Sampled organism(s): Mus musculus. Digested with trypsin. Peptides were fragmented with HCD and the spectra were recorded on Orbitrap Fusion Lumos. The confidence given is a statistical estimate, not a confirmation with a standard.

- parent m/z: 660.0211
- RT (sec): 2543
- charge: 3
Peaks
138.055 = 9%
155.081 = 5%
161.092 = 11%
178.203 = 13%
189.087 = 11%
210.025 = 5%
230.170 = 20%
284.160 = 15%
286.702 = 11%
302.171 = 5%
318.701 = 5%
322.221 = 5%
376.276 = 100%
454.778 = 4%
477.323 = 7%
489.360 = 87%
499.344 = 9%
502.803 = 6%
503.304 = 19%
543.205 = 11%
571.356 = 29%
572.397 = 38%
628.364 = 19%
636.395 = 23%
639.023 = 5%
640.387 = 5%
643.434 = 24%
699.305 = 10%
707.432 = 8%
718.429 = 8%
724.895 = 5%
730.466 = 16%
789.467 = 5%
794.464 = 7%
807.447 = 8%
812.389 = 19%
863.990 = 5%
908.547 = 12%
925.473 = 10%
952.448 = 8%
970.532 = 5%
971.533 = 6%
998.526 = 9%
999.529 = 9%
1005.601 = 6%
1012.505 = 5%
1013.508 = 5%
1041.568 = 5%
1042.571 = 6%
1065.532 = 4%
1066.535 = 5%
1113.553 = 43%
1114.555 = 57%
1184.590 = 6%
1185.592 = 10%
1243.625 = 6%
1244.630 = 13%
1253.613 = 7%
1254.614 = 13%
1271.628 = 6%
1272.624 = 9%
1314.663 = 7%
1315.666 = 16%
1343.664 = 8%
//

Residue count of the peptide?
The peptide is 17 residues long.

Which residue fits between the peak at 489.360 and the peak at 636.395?
The distance between the peaks is 147.035, which fits the residue mass of methionine (M) with oxidation, 147.035.

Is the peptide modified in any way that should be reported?
Yes, the peptide bears oxidation on M15 and a TMT 6/10/11-plex tag on K17.

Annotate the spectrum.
[(376.28, "y1 +K[+229.1629]"), (489.36, "y2 +L"), (636.40, "y3 +M[+15.9949]"), (318.70, "y3 2+"), (707.43, "y4 +A"), (794.46, "y5 +S"), (1253.61, "y10"), (189.09, "b2 +TS"), (302.17, "b3 +I"), (571.36, "b5 +LR"), (998.53, "b10"), (1113.55, "b11 +D"), (1184.59, "b12 +A"), (1271.63, "b13 +S"), (572.40, "y3-CH4SO"), (286.70, "y3-CH4SO 2+"), (643.43, "y4-CH4SO"), (730.47, "y5-CH4SO"), (284.16, "b3-H2O"), (161.09, "a2"), (970.53, "a10"), (1243.63, "a13"), (155.08, "int. PG"), (543.21, "int. PGGSED"), (230.17, "whole tag"), (971.53, "a10 13C"), (999.53, "b10 13C"), (1114.56, "b11 13C")]

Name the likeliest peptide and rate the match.
TSILRPGGSEDASAM[+15.9949]LK[+229.1629] (0.99)

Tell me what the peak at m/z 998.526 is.
That peak, m/z 998.526, is b10: the first 10 residues (TSILRPGGSE), charge 1+.

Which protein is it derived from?
Thimet oligopeptidase (Thop1, Q8C1A5), residues 643 to 659.